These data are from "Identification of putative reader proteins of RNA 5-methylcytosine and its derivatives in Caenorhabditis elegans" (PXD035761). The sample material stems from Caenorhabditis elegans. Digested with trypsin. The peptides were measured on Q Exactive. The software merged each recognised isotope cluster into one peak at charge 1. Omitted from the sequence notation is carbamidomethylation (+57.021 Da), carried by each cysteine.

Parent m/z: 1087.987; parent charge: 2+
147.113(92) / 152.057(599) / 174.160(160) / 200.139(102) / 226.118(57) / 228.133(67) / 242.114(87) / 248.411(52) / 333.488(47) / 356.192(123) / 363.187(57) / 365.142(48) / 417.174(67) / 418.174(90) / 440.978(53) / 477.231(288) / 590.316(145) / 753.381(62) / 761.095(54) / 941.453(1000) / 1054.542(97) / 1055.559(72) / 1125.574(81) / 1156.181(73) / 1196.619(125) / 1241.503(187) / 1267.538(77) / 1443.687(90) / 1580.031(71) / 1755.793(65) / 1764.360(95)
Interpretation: NLQM[Oxidation]NDSCAAISTYLNSEK
Certainty: almost certain, 99%
Modified residues: oxidation on M4 | Chemical formula: C88H143N25O35S2 | Share of listed intensity explained: 56% | Backbone bonds with an ion: 12 of 18 | From protein: HMG box domain-containing protein (penr-1, O16487) | Location: 136-154 | Organism: Caenorhabditis elegans | Neutral mass: 2173.959 Da | Residues the ladder does not order: N1-L2, M4-D6, S7-C8, S12-T13, S17-E18
Annotation:
147.113  y1+
200.139  a2+
228.133  b2+
356.192  b3+
363.187  y3+
477.231  y4+
590.316  y5+
753.381  y6+
941.453  y8+
1054.542  y9+
1125.574  y10+
1196.619  y11+
1443.687  y13+
1755.793  y16-CH4SO+